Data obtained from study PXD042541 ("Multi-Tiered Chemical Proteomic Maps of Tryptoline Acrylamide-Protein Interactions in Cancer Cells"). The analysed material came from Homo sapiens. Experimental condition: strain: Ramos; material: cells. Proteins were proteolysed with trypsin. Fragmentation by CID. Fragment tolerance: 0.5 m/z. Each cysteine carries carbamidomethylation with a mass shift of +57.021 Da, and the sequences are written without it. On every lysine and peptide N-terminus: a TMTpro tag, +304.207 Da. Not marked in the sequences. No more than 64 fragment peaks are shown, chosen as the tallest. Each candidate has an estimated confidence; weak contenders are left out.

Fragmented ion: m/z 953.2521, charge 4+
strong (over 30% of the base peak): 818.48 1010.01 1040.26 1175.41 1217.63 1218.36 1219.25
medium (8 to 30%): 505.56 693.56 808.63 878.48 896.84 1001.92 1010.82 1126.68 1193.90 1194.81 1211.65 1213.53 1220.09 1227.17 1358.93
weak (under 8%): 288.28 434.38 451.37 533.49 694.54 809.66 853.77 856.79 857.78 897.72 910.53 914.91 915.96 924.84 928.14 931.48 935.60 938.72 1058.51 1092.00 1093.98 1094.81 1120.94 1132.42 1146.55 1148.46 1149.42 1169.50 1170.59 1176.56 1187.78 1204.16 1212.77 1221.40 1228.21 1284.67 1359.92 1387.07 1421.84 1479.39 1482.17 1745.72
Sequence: EVFEETGFDIKDYICKDDYIELR
Conf.: confident
PTMs: only the fixed ones | Formula: C154[13C]21H268N32[15N]6O53S | Precursor error: +2.7 ppm | Intensity explained: 50% | Backbone bonds with an ion: 13 of 22 | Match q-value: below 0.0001 | From protein: m7GpppN-mRNA hydrolase (DCP2, Q8IU60) | Organism: Homo sapiens | Residues whose order the peaks leave open: F3-E5, G7-F8, K11-D12, C15-D17, Y19-E21, L22-R23
Fragment assignments:
ion	m/z
y2	288.28
b1	434.38
a2	505.56
b2	533.49
y5	693.56
y5 13C	694.54
y6	808.63
y14+++	818.48
y15+++	856.79
y11++	896.84
y17+++	924.84
b5	938.72
b12++	1010.01
b18+++	1040.26
b13++	1092.00
y22+++	1126.68
b14++	1148.46
y13++	1170.59
b21+++	1175.41
b15-H2O++	1219.25
y14++	1227.17
y15++	1284.67
b9	1358.93
b9 13C	1359.92